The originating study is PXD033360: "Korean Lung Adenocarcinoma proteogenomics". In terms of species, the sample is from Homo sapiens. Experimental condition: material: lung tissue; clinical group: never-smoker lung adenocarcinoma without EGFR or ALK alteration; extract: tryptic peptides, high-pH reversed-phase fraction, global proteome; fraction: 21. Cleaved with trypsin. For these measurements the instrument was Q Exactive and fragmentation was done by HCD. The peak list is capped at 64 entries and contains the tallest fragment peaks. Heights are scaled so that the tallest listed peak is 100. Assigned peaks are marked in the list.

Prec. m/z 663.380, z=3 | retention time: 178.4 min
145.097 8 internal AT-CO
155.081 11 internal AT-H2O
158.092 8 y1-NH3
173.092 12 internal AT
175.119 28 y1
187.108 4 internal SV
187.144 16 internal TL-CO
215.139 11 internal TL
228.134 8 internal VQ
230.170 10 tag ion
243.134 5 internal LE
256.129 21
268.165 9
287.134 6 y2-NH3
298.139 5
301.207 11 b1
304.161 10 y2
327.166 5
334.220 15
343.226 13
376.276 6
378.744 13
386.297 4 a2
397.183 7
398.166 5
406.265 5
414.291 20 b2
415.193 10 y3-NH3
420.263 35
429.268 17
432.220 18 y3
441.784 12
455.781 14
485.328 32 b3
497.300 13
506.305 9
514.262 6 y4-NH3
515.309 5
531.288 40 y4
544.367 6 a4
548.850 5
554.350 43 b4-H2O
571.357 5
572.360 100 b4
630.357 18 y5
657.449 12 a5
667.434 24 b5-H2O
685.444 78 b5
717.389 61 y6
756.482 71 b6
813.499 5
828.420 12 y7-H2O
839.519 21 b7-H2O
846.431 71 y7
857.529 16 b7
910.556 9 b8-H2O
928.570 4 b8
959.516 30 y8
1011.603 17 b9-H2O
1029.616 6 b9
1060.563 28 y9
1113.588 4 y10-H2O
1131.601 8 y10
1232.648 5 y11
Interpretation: (tmt)-ALASLATATLESVVQER
Probability correct: 99%
Not ruled out: n/a
Modifications: a TMT 6/10/11-plex tag on the N-terminus; Formula: C83[13C]4H151N22[15N]O29; Explained intensity: 81%; Bonds covered: 16 of 16